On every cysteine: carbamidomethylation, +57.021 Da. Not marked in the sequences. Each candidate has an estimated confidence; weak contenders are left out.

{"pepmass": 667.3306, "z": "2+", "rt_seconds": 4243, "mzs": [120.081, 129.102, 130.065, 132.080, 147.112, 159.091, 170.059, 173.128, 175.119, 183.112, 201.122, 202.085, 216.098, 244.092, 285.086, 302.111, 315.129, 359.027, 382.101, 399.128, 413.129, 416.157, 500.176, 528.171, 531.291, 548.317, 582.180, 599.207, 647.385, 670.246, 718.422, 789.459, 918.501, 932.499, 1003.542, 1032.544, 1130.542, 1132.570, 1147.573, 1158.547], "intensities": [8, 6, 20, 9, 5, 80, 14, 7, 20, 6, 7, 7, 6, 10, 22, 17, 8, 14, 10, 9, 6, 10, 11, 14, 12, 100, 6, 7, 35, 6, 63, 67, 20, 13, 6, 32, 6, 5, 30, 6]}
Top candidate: WDNEAAVPLYR
Assignment confidence: 99%
Formula: C61H88N16O18 | Monoisotopic mass: 1332.6463 Da | Error: +0.3 ppm | Explained intensity: 75% | Cleavages seen: 8 of 10 | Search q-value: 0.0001 | Protein match: 4-alpha-glucanotransferase (AXG93_1175s1080, A0A176VMC8) | Protein positions: 198-208 | Species: Marchantia polymorpha | Observed mass: 1332.647 Da | Order not fixed by the main ion series: P8-Y10
Peak identities: 159.09 is immonium W; 175.12 is y1; 216.10 is internal-NE-CO; 244.09 is internal-NE; 302.11 is b2; 315.13 is internal-NEA; 399.13 is b3-NH3; 416.16 is b3; 528.17 is b4-NH3; 531.29 is y4-NH3; 548.32 is y4; 599.21 is b5-NH3; 647.39 is y5; 670.25 is b6-NH3; 718.42 is y6; 789.46 is y7; 918.50 is y8; 1032.54 is y9; 1130.54 is y10-NH3; 1147.57 is y10

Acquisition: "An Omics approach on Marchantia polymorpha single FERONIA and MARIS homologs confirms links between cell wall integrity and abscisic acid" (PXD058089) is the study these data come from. Source species: Marchantia polymorpha. Sample details: run type: fraction series; material: thallus with rhizoids; pooled conditions: Tak-1, Tak-2, Mpfer-1, Mpmri-1; extract: strong cation exchange fractionation; fraction: SCX fraction 7. Digestion: trypsin. How were the spectra acquired? On Q Exactive Plus, using HCD.